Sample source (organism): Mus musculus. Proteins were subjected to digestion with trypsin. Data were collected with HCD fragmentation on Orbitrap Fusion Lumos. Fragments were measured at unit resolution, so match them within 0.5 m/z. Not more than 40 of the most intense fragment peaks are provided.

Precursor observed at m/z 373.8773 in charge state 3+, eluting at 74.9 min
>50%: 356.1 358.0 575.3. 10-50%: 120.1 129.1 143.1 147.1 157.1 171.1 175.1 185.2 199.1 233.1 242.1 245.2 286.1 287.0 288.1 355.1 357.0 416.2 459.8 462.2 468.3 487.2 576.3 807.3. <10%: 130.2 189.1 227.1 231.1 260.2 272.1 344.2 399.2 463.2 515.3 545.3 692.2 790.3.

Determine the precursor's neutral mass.
Neutral mass: 1118.610 Da; formula: (m/z − 1.00728) × 3.

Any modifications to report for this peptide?
No modifications to list.

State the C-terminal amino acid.
Arginine, i.e. R.

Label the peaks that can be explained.
120.1 (imm F), 157.1 (a2 or b3++), 175.1 (y1), 185.2 (b2), 288.1 (y2), 399.2 (y3-NH3), 416.2 (y3), 468.3 (y7++), 545.3 (y4), 575.3 (b5), 576.3 (b5 13C), 692.2 (y5), 790.3 (y6-NH3), 807.3 (y6)

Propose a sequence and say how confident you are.
ALKDFEQLR (confidence 99%)

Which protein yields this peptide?
U3 small nucleolar RNA-associated protein 14 homolog A (Utp14a, Q640M1), residues 264 to 272.